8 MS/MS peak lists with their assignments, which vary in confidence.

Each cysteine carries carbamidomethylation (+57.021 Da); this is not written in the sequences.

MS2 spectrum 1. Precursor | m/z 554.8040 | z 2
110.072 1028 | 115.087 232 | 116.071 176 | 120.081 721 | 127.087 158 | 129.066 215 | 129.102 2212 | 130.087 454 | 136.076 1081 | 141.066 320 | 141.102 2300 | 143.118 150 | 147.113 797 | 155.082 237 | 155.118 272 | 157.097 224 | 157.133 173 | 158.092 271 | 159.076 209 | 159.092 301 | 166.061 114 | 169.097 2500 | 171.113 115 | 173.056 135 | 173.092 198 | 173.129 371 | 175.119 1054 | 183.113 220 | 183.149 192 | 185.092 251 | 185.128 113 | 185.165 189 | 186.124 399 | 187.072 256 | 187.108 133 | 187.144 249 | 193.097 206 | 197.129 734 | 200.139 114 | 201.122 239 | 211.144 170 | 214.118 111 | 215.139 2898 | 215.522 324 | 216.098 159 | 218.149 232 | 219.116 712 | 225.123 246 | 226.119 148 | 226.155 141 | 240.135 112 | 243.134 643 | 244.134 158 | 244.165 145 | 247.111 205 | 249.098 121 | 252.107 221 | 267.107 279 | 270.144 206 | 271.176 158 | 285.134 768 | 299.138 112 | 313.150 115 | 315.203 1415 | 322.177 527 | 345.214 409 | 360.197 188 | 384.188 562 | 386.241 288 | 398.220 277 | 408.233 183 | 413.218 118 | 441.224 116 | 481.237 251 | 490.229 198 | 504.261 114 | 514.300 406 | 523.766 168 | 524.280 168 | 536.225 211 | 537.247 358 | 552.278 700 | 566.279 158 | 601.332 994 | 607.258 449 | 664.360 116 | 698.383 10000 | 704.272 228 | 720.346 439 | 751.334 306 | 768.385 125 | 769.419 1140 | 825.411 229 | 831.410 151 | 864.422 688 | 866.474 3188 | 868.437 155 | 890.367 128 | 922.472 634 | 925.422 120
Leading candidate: ELPAPSGAAPAK
Conf.: confident, 99%
Order not fixed by the main ion series: E1-L2, G7-A8
Interpreted peaks:
m/z 698.383: y8
m/z 866.474: y10
m/z 215.139: a2
m/z 169.097: internal PA
m/z 141.102: internal PA-CO
m/z 129.102: y1-H2O
m/z 315.203: y3
m/z 769.419: y9
m/z 601.332: y7
m/z 147.113: y1
m/z 243.134: b2
m/z 384.188: internal PSGAA
m/z 322.177: b3-H2O
m/z 130.087: y1-NH3
m/z 514.300: y6
m/z 386.241: y4
m/z 185.092: internal PS
m/z 225.123: b2-H2O
m/z 201.122: y2-NH3
m/z 218.149: y2
m/z 157.097: internal PS-CO
m/z 129.066: internal GA
m/z 183.149: internal LP-CO
m/z 211.144: internal LP
m/z 216.098: internal SGA
m/z 313.150: internal APSG
m/z 200.139: y2-H2O
m/z 240.135: internal AAP

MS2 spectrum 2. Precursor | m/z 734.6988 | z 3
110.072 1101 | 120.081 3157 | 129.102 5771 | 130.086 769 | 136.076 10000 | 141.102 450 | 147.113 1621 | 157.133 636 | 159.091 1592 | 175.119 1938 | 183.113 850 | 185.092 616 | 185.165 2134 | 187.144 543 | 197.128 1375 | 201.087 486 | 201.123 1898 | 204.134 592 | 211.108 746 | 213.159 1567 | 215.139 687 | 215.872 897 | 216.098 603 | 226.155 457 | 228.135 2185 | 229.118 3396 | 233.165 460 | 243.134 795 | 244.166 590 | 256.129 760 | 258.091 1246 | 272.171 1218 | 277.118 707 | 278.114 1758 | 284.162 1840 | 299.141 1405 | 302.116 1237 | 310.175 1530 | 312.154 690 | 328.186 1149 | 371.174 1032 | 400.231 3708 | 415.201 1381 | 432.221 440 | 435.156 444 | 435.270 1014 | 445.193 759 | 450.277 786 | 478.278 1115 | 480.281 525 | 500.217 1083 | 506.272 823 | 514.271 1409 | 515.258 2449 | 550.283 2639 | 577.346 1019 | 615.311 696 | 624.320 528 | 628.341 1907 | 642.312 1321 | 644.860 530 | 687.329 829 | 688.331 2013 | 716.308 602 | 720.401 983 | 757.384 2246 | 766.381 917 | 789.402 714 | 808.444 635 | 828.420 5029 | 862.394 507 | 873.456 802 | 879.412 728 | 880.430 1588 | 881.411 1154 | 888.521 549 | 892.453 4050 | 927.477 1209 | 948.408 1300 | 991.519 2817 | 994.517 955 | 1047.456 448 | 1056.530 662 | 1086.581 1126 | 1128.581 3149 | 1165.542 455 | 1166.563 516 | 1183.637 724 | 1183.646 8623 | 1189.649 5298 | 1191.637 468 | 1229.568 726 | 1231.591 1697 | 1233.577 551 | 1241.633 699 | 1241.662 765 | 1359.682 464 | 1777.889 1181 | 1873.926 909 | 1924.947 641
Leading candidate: EVVPGM[+15.9949]IVTGM[+15.9949]EVAEIDGAPR
Conf.: confident, 98%
Order not fixed by the main ion series: E1-V2, P4-M11, E12-V13, G18-A19
Interpreted peaks:
m/z 828.420: y8
m/z 400.231: y4
m/z 229.118: b2
m/z 515.258: y5
m/z 757.384: y7
m/z 175.119: y1
m/z 628.341: y6
m/z 201.123: a2
m/z 310.175: b3-H2O
m/z 514.271: internal PGM[+15.9949]IV
m/z 415.201: internal PGM[+15.9949]I
m/z 302.116: internal PGM[+15.9949]
m/z 272.171: y2
m/z 328.186: b3
m/z 211.108: b2-H2O
m/z 1056.530: y10
m/z 435.156: internal TGM[+15.9949]E

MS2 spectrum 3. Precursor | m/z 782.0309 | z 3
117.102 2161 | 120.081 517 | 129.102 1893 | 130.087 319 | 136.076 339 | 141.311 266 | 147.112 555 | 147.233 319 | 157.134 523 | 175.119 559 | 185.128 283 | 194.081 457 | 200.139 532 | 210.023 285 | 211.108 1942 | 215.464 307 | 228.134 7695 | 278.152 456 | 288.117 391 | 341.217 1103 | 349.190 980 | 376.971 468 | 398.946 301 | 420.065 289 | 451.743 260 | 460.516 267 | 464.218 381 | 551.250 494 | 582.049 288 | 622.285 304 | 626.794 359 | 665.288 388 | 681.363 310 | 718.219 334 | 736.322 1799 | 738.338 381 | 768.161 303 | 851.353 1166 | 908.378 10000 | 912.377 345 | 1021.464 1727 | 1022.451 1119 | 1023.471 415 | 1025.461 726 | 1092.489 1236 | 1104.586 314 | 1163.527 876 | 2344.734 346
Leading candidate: VQLADKYM[+15.9949]SEAALGDANSDAMK
Conf.: confident, 99%
Order not fixed by the main ion series: V1-Q2, A4-E10
Interpreted peaks:
m/z 908.378: y9
m/z 228.134: b2
m/z 211.108: b2-NH3
m/z 129.102: y1-H2O
m/z 736.322: y7
m/z 1021.464: y10
m/z 1092.489: y11
m/z 851.353: y8
m/z 341.217: b3
m/z 349.190: y3
m/z 1163.527: y12
m/z 1025.461: b20-NH3(2+)
m/z 147.112: y1
m/z 200.139: a2
m/z 157.134: internal LA-CO
m/z 551.250: y5
m/z 278.152: y2
m/z 288.117: internal SEA
m/z 665.288: y6
m/z 464.218: y4
m/z 626.794: b11(2+)
m/z 136.076: imm(Y)
m/z 130.087: y1-NH3
m/z 185.128: internal LA

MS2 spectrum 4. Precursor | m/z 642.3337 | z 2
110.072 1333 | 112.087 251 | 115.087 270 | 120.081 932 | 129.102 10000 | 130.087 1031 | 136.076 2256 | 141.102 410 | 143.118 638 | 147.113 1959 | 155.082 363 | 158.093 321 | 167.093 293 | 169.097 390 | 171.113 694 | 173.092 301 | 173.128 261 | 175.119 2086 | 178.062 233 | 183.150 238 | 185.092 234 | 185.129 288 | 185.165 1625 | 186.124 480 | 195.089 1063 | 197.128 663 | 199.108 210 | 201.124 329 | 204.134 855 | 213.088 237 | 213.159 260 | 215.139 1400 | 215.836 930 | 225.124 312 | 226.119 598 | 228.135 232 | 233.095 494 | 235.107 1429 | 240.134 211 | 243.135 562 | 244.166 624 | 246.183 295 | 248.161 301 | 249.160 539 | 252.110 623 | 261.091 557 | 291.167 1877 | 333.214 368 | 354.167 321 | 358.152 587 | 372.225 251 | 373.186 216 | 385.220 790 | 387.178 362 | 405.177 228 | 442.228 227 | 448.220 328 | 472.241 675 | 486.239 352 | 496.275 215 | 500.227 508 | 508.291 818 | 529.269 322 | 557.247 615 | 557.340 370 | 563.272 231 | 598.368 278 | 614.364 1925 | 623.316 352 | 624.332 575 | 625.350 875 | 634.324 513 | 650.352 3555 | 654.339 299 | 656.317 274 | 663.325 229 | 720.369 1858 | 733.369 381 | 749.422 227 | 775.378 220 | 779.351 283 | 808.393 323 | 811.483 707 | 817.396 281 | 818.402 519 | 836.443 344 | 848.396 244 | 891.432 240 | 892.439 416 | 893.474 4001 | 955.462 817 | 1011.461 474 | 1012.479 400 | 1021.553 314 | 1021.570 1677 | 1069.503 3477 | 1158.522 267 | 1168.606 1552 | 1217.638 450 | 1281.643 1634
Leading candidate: DFKGSVPGYSVK
Conf.: confident, 99%
Order not fixed by the main ion series: D1-F2, P7-G8
Interpreted peaks:
m/z 129.102: y1-H2O
m/z 893.474: y9
m/z 650.352: y6
m/z 136.076: imm(Y)
m/z 147.113: y1
m/z 1021.570: y10
m/z 235.107: a2
m/z 130.087: y1-NH3
m/z 120.081: imm(F)
m/z 634.324: b6
m/z 333.214: y3
m/z 448.220: b4
m/z 246.183: y2
m/z 372.225: internal KGSV
m/z 405.177: internal PGYS
m/z 749.422: y7
m/z 373.186: b3-H2O
m/z 496.275: y4

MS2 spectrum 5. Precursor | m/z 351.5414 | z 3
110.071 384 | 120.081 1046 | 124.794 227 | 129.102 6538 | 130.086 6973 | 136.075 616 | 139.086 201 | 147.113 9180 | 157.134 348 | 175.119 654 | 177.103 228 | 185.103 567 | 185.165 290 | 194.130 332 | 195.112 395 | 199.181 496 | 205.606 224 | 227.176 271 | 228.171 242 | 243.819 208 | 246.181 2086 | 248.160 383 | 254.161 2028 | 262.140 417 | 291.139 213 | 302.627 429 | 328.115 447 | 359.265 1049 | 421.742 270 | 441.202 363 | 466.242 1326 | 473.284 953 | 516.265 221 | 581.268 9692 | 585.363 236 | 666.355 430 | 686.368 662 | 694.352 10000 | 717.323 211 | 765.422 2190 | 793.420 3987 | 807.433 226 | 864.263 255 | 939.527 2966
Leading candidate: LPRPDDLVK
Conf.: confident, 99%
Order not fixed by the main ion series: P4-D6
Interpreted peaks:
m/z 694.352: b6
m/z 581.268: internal PRPDD
m/z 147.113: y1
m/z 130.086: y1-NH3
m/z 129.102: y1-H2O
m/z 939.527: y8
m/z 246.181: y2
m/z 254.161: internal PR
m/z 466.242: internal PRPD
m/z 359.265: y3
m/z 686.368: y6
m/z 175.119: b3-H2O(2+)
m/z 328.115: internal PDD
m/z 666.355: a6
m/z 421.742: y7(2+)
m/z 228.171: y2-H2O
m/z 807.433: b7

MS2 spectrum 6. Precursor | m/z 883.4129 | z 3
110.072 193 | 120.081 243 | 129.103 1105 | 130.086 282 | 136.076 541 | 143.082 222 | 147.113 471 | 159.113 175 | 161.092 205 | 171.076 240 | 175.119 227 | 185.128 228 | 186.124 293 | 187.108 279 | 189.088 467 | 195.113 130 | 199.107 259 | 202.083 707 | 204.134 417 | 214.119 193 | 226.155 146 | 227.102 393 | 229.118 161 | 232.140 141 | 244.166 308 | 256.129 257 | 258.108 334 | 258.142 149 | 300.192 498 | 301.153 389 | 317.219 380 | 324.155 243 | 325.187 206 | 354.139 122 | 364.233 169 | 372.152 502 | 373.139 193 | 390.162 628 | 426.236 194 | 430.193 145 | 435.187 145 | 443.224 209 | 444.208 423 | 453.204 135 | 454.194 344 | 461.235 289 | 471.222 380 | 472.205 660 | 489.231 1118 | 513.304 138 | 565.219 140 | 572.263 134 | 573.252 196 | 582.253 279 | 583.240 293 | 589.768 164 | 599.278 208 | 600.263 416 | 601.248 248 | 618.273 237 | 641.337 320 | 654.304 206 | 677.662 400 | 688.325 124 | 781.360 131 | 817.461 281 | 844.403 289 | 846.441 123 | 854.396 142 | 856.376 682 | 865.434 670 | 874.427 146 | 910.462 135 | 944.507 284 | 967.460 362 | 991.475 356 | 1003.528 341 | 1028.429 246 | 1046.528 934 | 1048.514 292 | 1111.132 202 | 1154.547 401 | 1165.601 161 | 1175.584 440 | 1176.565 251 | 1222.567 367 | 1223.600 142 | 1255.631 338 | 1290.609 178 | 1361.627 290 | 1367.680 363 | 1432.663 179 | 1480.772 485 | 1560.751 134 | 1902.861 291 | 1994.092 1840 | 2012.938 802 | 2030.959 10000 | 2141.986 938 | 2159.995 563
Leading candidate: STSNVEPPEFGAAADGDADRNMVLGK
Conf.: confident, 99%
Order not fixed by the main ion series: S1-T2, S3-N4, P8-E9, G11-A12, G16-D17, A18-D19, R20-V23
Interpreted peaks:
m/z 2030.959: y20
m/z 489.231: b5
m/z 129.103: y1-H2O
m/z 2141.986: y21-H2O
m/z 2012.938: y20-H2O
m/z 202.083: internal SN
m/z 472.205: b5-NH3
m/z 390.162: b4
m/z 2159.995: y21
m/z 372.152: b4-H2O
m/z 300.192: y3-NH3
m/z 147.113: y1
m/z 189.088: b2
m/z 1175.584: y11
m/z 204.134: y2
m/z 600.263: b6-H2O
m/z 227.102: internal EP
m/z 301.153: internal SNV
m/z 471.222: b5-H2O
m/z 317.219: y3
m/z 967.460: y19(2+)
m/z 1003.528: y9
m/z 258.108: b3-H2O
m/z 186.124: y2-H2O
m/z 1361.627: y13
m/z 461.235: a5
m/z 130.086: y1-NH3
m/z 817.461: y7
m/z 187.108: y2-NH3
m/z 199.107: internal EP-CO
m/z 601.248: b6-NH3
m/z 324.155: internal EPP
m/z 120.081: imm(F)
m/z 171.076: b2-H2O
m/z 618.273: b6
m/z 143.082: internal AA
m/z 599.278: internal PPEFGA
m/z 161.092: a2
m/z 373.139: b4-NH3
m/z 214.119: internal NV
m/z 1432.663: y14
m/z 1290.609: y12
m/z 159.113: y3(2+)
m/z 229.118: internal VE
m/z 430.193: internal SNVE
m/z 854.396: y17(2+)
m/z 1560.751: y16
m/z 195.113: internal PP

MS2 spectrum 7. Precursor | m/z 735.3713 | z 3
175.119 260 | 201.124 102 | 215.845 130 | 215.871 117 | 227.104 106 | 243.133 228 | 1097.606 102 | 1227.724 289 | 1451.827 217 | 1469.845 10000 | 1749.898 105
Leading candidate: VEPEPEHFLHLSQGALGESK
Conf.: possible, 60%
Could also be: other [possible, 40%]
Interpreted peaks:
m/z 1749.898: y16
m/z 201.124: a2

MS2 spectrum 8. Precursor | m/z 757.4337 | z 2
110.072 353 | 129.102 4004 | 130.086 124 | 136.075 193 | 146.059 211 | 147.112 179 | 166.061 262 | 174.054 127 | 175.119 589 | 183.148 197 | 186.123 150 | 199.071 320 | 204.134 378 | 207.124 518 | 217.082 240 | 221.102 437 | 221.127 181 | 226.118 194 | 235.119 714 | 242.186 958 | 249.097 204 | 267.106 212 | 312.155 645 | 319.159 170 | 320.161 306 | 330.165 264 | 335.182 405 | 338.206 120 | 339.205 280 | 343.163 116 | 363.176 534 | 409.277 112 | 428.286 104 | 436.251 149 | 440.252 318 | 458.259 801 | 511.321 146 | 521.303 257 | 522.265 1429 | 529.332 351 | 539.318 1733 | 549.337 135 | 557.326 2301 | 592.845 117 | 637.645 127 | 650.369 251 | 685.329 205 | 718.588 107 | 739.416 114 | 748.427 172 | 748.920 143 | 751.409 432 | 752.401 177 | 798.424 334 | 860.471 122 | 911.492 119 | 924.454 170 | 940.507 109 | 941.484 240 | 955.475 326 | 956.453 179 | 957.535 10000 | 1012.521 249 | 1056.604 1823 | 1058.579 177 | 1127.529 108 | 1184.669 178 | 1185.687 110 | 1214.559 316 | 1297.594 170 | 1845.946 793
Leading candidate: ESLKVPSSEGILVR
Conf.: probable, 90%
Order not fixed by the main ion series: E1-S2, S7-V13
Interpreted peaks:
m/z 957.535: y9
m/z 557.326: b5
m/z 1056.604: y10
m/z 539.318: b5-H2O
m/z 242.186: internal LK
m/z 458.259: b4
m/z 312.155: b3-H2O
m/z 175.119: y1
m/z 529.332: a5
m/z 199.071: b2-H2O
m/z 440.252: b4-H2O
m/z 330.165: b3
m/z 217.082: b2
m/z 748.427: p-H2O(2+)
m/z 748.920: p-NH3(2+)
m/z 860.471: y8
m/z 592.845: y11(2+)
m/z 940.507: y9-NH3
m/z 428.286: internal SLKV

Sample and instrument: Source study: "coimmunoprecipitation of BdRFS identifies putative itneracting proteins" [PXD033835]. Sampled organism(s): Brachypodium distachyon. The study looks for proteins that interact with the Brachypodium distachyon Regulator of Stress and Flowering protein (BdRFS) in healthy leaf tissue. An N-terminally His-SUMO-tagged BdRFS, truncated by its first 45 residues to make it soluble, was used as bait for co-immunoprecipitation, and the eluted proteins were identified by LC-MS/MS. The sample was digested using trypsin. The experiment used Q Exactive HF as its mass spectrometer. Where isotope peaks gave a fragment's charge, it was converted to its singly charged m/z.